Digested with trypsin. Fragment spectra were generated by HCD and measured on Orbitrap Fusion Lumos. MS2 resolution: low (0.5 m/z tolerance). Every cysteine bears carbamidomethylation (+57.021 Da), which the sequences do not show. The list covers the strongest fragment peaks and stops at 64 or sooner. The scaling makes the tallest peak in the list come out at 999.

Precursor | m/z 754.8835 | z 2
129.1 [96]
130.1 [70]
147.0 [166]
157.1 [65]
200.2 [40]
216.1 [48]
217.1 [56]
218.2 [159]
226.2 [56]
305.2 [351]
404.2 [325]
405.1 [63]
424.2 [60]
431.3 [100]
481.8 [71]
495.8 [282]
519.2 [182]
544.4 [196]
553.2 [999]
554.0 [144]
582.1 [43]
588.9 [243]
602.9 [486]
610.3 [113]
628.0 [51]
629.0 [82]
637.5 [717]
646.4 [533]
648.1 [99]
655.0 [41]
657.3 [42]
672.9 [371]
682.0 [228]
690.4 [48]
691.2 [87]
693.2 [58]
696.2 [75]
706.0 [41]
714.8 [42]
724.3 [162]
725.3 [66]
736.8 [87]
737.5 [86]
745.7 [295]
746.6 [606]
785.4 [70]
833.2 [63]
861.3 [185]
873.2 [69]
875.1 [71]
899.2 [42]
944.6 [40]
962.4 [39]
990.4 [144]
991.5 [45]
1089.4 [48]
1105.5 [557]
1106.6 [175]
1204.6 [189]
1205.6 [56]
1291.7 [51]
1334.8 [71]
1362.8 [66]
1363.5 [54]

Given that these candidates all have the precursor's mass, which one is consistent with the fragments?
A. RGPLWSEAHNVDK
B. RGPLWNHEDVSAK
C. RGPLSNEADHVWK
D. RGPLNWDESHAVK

B (RGPLWNHEDVSAK).

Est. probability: 0.99
Assigned peaks:
553.2: b9++
1105.5: b9
646.4: b11++
602.9: b10++
672.9: b12-H2O++
305.2: y3
404.2: y4
745.7: prec-H2O++
495.8: b8++
682.0: b12++
1204.6: b10
861.3: b7
519.2: y5
1106.6: b9 isotope
147.0: y1
724.3: b6
218.2: y2
990.4: b8
610.3: b5
431.3: b7++
648.1: y6 or y11++
129.1: a1 or y1-H2O
785.4: y7
725.3: b6 isotope
405.1: y4 isotope
424.2: b4
1205.6: b10 isotope
1291.7: b11
991.5: b8 isotope
899.2: y8
200.2: y2-H2O
962.4: a8